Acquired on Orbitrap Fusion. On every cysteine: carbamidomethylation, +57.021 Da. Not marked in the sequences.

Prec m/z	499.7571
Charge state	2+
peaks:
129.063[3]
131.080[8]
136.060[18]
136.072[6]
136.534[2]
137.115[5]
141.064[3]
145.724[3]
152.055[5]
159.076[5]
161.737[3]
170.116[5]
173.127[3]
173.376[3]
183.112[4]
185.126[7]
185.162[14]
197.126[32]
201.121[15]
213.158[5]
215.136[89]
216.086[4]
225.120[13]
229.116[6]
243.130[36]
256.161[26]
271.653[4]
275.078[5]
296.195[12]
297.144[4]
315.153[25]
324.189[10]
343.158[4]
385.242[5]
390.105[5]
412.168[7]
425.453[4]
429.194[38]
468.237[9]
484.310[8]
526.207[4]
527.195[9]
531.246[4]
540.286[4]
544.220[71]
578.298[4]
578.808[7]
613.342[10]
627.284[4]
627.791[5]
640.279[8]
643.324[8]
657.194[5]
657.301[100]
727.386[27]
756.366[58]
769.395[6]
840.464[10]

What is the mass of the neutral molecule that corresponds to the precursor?
Multiplying (m/z − 1.00728) by 2 gives a neutral mass of 997.500 Da.

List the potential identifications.
- ELVLDNCK[+8.0142], 99%

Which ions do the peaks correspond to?
y1-H2O (137.115), internal LV-CO (185.162), internal LD-CO (201.121), internal LV (213.158), a2 (215.136), b2-H2O (225.120), internal LD (229.116), b2 (243.130), internal NC (275.078), y2-H2O (297.144), y2 (315.153), b3-H2O (324.189), internal LDN (343.158), internal DNC (390.105), y3-NH3 (412.168), y3 (429.194), y4-H2O (526.207), y4-NH3 (527.195), y4 (544.220), y5-NH3 (640.279), y5 (657.301), y6 (756.366)

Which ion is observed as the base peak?
The peak at m/z 657.301 is y5: the last 5 residues (LDNCK), charge 1+.

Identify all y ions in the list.
y2, y3, y4, y5 and y6.

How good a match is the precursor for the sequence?
Compared with the calculated m/z (499.7570), the error amounts to +0.3 ppm.